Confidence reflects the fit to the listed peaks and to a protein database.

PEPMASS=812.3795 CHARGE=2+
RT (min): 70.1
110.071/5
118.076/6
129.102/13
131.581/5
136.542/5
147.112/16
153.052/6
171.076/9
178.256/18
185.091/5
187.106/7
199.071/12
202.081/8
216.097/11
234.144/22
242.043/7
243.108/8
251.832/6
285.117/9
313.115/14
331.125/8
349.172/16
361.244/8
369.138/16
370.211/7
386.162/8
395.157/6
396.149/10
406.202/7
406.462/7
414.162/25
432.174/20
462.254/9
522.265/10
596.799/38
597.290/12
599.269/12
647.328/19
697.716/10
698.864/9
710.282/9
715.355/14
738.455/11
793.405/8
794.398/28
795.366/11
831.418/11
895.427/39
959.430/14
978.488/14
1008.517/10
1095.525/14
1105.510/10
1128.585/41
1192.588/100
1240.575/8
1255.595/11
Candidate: ESNTPSLTM[Oxidation]NALDSK
Confidence: very high
Modifications: oxidation on M9; Elemental formula: C65H110N18O28S; Precursor error: -0.8 ppm; Matched intensity: 58%; Bonds covered: 10 of 14; Observed mass: 1622.744 Da; Stretches of unproven order: E1-N3, T8-M9, N10-A11
Ion assignments: 147.112 [y1+]; 234.144 [y2+]; 349.172 [y3+]; 462.254 [y4+]; 647.328 [y6+]; 895.427 [y8+]; 1008.517 [y9+]; 1095.525 [y10+]; 1192.588 [y11+]; 596.799 [y11++]; 331.125 [b3+]; 432.174 [b4+]; 129.102 [y1-H2O+]; 831.418 [y8-CH4SO+]; 1128.585 [y11-CH4SO+]; 199.071 [b2-H2O+]; 313.115 [b3-H2O+]; 414.162 [b4-H2O+]; 959.430 [b9-H2O+]; 185.091 [int(PS)]; 202.081 [int(SN)]; 216.097 [int(NT)]

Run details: The sample: organism: Saccharomyces cerevisiae. Digestion enzyme: trypsin. Which fragmentation method? HCD.